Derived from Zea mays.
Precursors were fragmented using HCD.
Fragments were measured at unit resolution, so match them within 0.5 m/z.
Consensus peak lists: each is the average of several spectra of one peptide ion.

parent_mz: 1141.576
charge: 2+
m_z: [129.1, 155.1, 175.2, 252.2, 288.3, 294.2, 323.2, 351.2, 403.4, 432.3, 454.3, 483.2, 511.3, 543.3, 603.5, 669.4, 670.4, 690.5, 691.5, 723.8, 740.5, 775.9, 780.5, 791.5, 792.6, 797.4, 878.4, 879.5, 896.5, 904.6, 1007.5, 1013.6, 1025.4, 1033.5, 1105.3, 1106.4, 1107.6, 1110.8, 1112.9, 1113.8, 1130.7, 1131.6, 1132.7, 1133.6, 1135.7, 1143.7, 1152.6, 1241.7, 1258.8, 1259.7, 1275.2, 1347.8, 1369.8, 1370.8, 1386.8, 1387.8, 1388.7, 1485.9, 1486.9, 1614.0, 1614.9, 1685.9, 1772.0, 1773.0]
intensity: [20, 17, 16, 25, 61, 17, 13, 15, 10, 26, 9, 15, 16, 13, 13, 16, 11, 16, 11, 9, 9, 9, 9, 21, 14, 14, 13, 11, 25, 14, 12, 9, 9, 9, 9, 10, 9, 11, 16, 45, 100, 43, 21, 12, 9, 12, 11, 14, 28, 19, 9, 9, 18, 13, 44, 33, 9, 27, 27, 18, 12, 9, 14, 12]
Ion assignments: 155.1 b2, 175.2 y1, 252.2 b3, 288.3 y2, 323.2 a4, 351.2 b4, 403.4 y3, 511.3 b5, 603.5 y5, 669.4 b7, 690.5 y6, 780.5 b8-NH3, 791.5 y7, 797.4 b8, 896.5 b9, 904.6 y8, 1033.5 y9, 1130.7 y10, 1131.6 y10 isotope, 1135.7 b11-NH3, 1152.6 b11, 1241.7 y11-NH3, 1258.8 y11, 1259.7 y11 isotope, 1369.8 y12-NH3, 1370.8 y12-NH3 isotope, 1386.8 y12, 1387.8 y12 isotope, 1485.9 y13, 1486.9 y13 isotope, 1614.0 y14, 1614.9 y14 isotope, 1772.0 y16, 1773.0 y16 isotope
Candidates: {"GPPVC(+57.02)SAQVQQPELTSSIDLR": "99%"}
Mods: carbamidomethylation on C5
Chemical formula: C96H160N28O34S
Monoisotopic mass: 2281.1372 Da